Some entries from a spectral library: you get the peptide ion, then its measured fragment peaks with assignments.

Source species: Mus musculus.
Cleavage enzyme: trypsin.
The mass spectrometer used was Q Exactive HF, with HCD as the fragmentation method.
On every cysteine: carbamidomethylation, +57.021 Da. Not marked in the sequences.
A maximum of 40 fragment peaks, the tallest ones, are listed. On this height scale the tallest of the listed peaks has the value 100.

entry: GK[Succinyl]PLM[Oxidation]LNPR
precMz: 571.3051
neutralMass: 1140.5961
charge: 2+
mz: [101.071, 110.071, 120.080, 129.102, 136.075, 141.102, 147.112, 150.058, 175.119, 183.149, 184.096, 201.123, 211.143, 216.673, 223.107, 237.122, 240.133, 241.116, 251.104, 257.112, 269.112, 272.170, 286.139, 314.206, 342.200, 358.179, 386.211, 396.739, 405.178, 407.179, 428.739, 499.299, 533.269, 535.273, 582.336, 646.331, 648.355, 759.425, 792.470, 856.468]
intensity: [2.5, 5.5, 3.9, 9.3, 8.4, 5.7, 3.7, 2.7, 4.5, 11.5, 100.0, 3.9, 6.2, 12.3, 3.1, 22.4, 2.5, 2.7, 2.7, 3.5, 5.2, 6.3, 16.5, 3.6, 3.6, 4.0, 4.1, 5.2, 5.6, 5.0, 18.3, 6.7, 2.6, 2.8, 4.4, 9.3, 3.0, 4.7, 35.1, 29.8]
annotation: [null, null, null, null, null, null, null, null, "y1", null, null, null, null, null, null, null, null, null, null, null, "b2-NH3", "y2", "b2", null, null, "PLM[Oxidation] internal", "y3", "y7-CH4SO^2", null, null, "y7^2", "y4", null, null, "y5-CH4SO", "y5", null, null, "y7-CH4SO", "y7"]
Confidence: very high, 99%